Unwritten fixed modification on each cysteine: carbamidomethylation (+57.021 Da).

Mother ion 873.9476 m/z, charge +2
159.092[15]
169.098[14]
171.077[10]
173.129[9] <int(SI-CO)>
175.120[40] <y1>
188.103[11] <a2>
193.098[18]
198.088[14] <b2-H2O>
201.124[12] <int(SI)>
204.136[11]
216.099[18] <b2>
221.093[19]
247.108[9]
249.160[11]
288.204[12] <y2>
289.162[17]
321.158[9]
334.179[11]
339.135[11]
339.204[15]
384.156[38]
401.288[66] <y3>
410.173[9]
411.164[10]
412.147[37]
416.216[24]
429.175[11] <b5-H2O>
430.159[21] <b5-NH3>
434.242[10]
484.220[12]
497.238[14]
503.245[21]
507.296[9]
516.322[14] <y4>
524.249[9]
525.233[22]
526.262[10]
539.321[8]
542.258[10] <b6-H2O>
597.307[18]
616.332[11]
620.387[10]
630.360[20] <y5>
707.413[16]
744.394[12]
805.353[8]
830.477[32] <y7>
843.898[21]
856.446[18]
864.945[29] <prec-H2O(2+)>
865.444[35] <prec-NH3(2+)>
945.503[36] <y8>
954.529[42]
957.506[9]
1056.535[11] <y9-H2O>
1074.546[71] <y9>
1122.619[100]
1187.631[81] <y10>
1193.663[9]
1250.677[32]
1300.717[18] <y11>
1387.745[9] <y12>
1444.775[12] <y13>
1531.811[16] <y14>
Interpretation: QSSGSIIEDTVNN[Deamidated]LIR
How sure: very high
Also possible: none close
Mods: deamidation on N13
Chemical formula: C72H123N21O29
Precursor error: +0.6 ppm
Residues the ladder does not order: Q1-S2, T10-V11

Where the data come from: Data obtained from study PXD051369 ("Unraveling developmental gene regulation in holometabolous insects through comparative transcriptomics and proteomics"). Biological source: Bombyx mori. The sample: material: whole animal; time: pupa, day 3 post-pupation; stage: pupa. Proteins were cut into peptides with trypsin. Instrument: Orbitrap Exploris 480 (fragmentation by HCD).